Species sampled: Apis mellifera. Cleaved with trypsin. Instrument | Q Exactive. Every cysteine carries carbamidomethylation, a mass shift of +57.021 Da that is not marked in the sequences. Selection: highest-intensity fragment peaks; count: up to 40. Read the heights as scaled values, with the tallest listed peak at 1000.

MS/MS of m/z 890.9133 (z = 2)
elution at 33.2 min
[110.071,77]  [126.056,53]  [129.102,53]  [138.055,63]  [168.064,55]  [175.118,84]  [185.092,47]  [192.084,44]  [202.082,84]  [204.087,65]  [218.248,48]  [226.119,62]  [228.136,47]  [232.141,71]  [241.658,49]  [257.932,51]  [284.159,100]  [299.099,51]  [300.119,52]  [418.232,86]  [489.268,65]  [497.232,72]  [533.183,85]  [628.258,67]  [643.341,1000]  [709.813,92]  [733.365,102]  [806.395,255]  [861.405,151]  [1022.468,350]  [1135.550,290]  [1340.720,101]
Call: NSDSEIISEYPGAAAEK, probability 99%
Mods: none | Precursor mass error: -2.4 ppm | Share of listed intensity explained: 65% | Precursor neutral mass: 1779.812 Da
Interpreted peaks:
- 129.10: y1-H2O
- 202.08: b2
- 226.12: int PGA
- 299.10: b3-H2O
- 418.23: y4
- 489.27: y5
- 497.23: int PGAAAE
- 533.18: b5
- 628.26: b6-H2O
- 643.34: y7
- 806.40: y8
- 1022.47: y10
- 1135.55: y11